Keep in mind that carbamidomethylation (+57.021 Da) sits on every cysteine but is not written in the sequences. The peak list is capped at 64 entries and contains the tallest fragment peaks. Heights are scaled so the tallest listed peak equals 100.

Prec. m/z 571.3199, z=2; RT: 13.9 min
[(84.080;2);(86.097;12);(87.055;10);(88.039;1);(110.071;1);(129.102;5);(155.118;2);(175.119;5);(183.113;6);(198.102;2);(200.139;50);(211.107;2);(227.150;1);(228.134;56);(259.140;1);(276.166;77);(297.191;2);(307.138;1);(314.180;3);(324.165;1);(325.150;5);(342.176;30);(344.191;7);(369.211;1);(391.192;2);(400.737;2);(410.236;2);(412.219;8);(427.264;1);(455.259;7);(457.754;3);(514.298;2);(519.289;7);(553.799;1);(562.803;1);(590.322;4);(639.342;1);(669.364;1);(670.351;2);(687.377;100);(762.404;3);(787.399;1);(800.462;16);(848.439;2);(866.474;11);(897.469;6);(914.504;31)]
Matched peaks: 175.119 is y1; 276.166 is y2; 391.192 is y3; 519.289 is y4; 590.322 is y5; 687.377 is y6; 344.191 is y6++; 800.462 is y7; 400.737 is y7++; 914.504 is y8; 457.754 is y8++; 514.298 is y9++; 228.134 is b2; 342.176 is b3; 455.259 is b4; 866.474 is b8; 259.140 is y2-NH3; 669.364 is y6-H2O; 670.351 is y6-NH3; 897.469 is y8-NH3; 211.107 is b2-NH3; 324.165 is b3-H2O; 325.150 is b3-NH3; 87.055 is a1; 200.139 is a2; 314.180 is a3; 427.264 is a4; 562.803 is precursor-NH3++; 297.191 is int PAK; 412.219 is int PAKD; 84.080 is immonium K-NH3; 86.097 is immonium L/I; 88.039 is immonium D
Top candidate: NLNLPAKDTR
Match confidence: 99%
Elemental formula: C48H84N16O16
Theoretical neutral mass: 1140.6251 Da
Error: +0.1 ppm
Share of listed intensity explained: 94%
Cleavages seen: 9 of 9
Residues the ladder does not order: none

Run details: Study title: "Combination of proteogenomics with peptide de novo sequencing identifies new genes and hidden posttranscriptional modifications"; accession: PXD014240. Taxonomy: Sordaria macrospora. Experimental condition: strain: R19027 (wild type); genotype: wild type; genome: PRJNA391581; material: mycelium; time: 7 days; medium: BMM liquid medium; method: trypsin digestion, pH 8. Digest: trypsin.